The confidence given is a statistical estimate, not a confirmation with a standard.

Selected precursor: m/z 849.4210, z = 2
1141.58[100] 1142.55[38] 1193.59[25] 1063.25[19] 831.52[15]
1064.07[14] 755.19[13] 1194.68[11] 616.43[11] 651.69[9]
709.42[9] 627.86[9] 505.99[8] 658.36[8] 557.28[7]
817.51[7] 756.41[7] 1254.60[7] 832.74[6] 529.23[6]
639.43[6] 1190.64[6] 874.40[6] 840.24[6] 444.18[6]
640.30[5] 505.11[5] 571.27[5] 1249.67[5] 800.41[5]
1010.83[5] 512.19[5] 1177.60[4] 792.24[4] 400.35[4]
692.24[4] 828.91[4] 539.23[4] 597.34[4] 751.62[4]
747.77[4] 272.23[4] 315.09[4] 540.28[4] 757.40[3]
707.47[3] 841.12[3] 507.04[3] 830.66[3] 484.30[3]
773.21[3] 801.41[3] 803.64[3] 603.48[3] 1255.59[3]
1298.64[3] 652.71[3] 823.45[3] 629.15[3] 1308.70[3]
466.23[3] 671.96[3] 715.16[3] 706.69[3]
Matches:
1. GEQELPGLTDEEKPR [99%]
Precursor error: +0.4 ppm
Intensity explained: 41%
Cleavages seen: 7 of 14
Protein match: 40S ribosomal protein S6 (CHLRE_09g400650v5, A8J1G8)
Measured neutral mass: 1696.827 Da
Explained peaks:
mz,ion
272.23,y2
400.35,y3
658.36,y5
874.40,y7
1141.58,y10
571.27,y10 2+
1254.60,y11
627.86,y11 2+
315.09,b3
444.18,b4
557.28,b5
1298.64,b12
539.23,b5-H2O
1142.55,y10 isotope
1255.59,y11 isotope

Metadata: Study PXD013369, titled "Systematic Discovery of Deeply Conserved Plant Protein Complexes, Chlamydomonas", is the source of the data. The biological material was derived from Chlamydomonas reinhardtii. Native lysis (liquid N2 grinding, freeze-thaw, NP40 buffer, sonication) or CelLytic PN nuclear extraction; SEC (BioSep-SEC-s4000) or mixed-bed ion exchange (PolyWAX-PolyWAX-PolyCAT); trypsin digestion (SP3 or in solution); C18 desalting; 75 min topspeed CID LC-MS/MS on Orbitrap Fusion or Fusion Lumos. Experimental condition: run type: fraction series; strain: UTEX 2337 (cell wall-less); material: whole cells; extract: nuclear extract (CelLytic PN kit); method: size exclusion fractionation (BioSep-SEC-s4000), Orbitrap Fusion; fraction: 14. Cleaved with trypsin. Fragments were measured at unit resolution, so match them within 0.5 m/z.